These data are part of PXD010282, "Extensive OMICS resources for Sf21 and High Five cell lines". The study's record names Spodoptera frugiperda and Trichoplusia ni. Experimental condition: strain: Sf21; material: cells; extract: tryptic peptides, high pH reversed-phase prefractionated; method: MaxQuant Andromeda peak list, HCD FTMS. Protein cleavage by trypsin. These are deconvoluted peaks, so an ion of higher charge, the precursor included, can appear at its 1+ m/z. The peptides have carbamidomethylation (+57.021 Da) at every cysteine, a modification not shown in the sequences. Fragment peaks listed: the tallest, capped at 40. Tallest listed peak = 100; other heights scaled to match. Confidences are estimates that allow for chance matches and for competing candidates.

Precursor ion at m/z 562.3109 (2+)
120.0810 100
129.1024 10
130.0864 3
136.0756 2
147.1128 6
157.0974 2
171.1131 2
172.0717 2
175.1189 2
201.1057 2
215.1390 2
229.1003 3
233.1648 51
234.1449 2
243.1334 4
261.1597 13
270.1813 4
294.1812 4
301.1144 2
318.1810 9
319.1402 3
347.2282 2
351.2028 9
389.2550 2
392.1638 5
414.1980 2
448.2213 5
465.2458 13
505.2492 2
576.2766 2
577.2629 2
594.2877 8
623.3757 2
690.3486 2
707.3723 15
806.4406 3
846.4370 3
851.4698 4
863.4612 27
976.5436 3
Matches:
- FLGVIENGFK 50%
- FLGVLENGFK 50%
The sequence fits with Ile and with Leu.
Observed mass: 1122.607 Da
Labelled peaks (top candidate):
F immonium: 120.0810
y1-H2O: 129.1024
y1-NH3: 130.0864
y1: 147.1128
int(GV): 157.0974
int(LG): 171.1131
int(NG): 172.0717
int(IE-CO): 215.1390
a2: 233.1648
int(IE): 243.1334
b2: 261.1597
int(LGV): 270.1813
y2: 294.1812
int(ENG): 301.1144
b3: 318.1810
int(NGF): 319.1402
y3: 351.2028
int(IENG): 414.1980
y4-NH3: 448.2213
y4: 465.2458
y5-H2O: 576.2766
y5-NH3: 577.2629
y5: 594.2877
y6-NH3: 690.3486
y6: 707.3723
y7: 806.4406
y8-NH3: 846.4370
y8: 863.4612
y9: 976.5436